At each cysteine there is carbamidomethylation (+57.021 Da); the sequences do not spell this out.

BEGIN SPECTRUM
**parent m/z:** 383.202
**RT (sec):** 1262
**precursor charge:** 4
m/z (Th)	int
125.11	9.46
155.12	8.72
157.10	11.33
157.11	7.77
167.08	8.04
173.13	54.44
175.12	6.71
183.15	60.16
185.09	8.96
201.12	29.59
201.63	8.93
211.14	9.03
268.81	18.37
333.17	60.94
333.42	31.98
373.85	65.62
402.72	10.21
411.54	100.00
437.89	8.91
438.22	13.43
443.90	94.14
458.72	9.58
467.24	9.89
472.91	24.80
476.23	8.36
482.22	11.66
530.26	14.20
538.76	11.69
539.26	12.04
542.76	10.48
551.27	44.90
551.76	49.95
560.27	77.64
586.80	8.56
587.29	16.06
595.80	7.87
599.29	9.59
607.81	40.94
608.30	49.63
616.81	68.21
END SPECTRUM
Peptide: LSPLGEEMRDRAR
Conf.: 99%
Formula: C62H108N22O21S
Share of listed intensity explained: 86%
Bonds covered: 8 of 12
Source protein: Apolipoprotein A-I (APOA1, P02647)
Precursor neutral mass: 1528.779 Da
Order not fixed by the main ion series: G5-E6, M8-D10, R11-A12
Peak assignments:
* 157.10 = internal SP-CO
* 157.11 = y1-H2O
* 167.08 = internal SP-H2O
* 173.13 = a2
* 175.12 = y1
* 183.15 = internal PL-CO
* 185.09 = internal SP
* 201.12 = b2
* 201.63 = y3(2+)
* 211.14 = internal PL
* 268.81 = y6(3+)
* 333.17 = y11(4+)
* 333.42 = y11(4+) M+1
* 373.85 = y9(3+)
* 402.72 = y6(2+)
* 411.54 = y10(3+)
* 443.90 = y11(3+)
* 458.72 = y7-NH3(2+)
* 467.24 = y7(2+)
* 472.91 = y12(3+)
* 551.27 = y9-H2O(2+)
* 551.76 = y9-NH3(2+)
* 560.27 = y9(2+)
* 607.81 = y10-H2O(2+)
* 608.30 = y10-NH3(2+)
* 616.81 = y10(2+)

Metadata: The material is from Homo sapiens. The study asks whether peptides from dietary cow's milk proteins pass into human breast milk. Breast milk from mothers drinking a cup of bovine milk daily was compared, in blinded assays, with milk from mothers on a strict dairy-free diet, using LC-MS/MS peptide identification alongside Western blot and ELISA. Sample details: material: breast milk. Protein cleavage by trypsin. Fragmentation technique: HCD.